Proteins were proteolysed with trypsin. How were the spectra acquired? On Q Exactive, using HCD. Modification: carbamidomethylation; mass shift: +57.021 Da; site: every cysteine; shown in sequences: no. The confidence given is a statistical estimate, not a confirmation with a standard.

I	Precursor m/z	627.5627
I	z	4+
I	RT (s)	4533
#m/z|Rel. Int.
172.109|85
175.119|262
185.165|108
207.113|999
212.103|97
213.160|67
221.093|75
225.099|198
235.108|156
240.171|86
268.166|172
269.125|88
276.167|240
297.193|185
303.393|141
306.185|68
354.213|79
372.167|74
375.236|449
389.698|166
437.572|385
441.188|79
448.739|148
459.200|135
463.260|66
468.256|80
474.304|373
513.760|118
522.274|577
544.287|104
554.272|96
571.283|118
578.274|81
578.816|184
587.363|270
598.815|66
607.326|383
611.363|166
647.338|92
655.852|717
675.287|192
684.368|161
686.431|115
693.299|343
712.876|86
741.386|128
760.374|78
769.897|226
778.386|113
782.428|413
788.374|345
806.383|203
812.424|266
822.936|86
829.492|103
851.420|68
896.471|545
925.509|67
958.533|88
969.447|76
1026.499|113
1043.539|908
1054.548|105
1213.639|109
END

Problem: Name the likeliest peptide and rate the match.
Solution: SFFSHSIYGGGGPGIFNGNHVVTR
Confidence: 99%

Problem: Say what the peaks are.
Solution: 175.119 (y1), 207.113 (a2), 212.103 (internal GGP), 221.093 (internal YG), 225.099 (internal SH), 235.108 (b2), 268.166 (internal PGI), 269.125 (internal GGGP), 276.167 (y2), 306.185 (y5++), 372.167 (internal FSH), 375.236 (y3), 437.572 (y12+++), 448.739 (y8++), 459.200 (internal FSHS), 474.304 (y4), 513.760 (y9-NH3++), 522.274 (y9++), 578.816 (y10++), 598.815 (y11-NH3++), 607.326 (y11++), 611.363 (y5), 647.338 (y12-NH3++), 655.852 (y12++), 675.287 (b6-H2O), 684.368 (y13++), 693.299 (b6), 712.876 (y14++), 741.386 (y15++), 769.897 (y16++), 778.386 (a7), 782.428 (y7), 788.374 (b7-H2O), 806.383 (b7), 851.420 (y17++), 896.471 (y8), 969.447 (b8), 1043.539 (y9), 1213.639 (y11)

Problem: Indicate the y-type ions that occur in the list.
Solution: y1, y2, y3, y4, y5, y7, y8, y9, y10, y11, y12, y13, y14, y15, y16 and y17.